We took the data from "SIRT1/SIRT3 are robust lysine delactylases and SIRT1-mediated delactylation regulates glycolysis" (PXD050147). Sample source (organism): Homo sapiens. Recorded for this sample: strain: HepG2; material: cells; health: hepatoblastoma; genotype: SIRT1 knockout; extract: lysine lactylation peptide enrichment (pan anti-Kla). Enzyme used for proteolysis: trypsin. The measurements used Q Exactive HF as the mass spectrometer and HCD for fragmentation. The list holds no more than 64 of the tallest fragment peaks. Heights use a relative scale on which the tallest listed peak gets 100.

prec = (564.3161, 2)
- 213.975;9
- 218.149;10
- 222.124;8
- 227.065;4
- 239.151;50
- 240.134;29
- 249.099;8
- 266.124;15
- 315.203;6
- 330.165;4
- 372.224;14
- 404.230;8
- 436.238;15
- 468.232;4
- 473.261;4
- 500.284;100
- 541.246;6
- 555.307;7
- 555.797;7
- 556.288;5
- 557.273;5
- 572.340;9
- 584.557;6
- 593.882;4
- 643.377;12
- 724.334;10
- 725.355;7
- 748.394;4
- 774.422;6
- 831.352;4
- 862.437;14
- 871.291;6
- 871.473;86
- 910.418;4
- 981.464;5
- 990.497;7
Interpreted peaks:
218.149	y2 +AK
315.203	y3 +P
372.224	y4 +G
572.340	y5 +K(lac)
643.377	y6 +A
774.422	y7 +M
871.473	y8 +P
436.238	y8 2+
500.284	y9 2+ +K
556.288	b5
239.151	b2-H2O
240.134	b2-NH3
468.232	b4-NH3
555.307	precursor-H2O 2+
555.797	precursor-NH3 2+
557.273	internal PMAK(lac)G
Candidate peptides: {"QKPMAK(lac)GPAK": "75%", "another sequence or form": "25%"}
Neutral mass: 1126.618 Da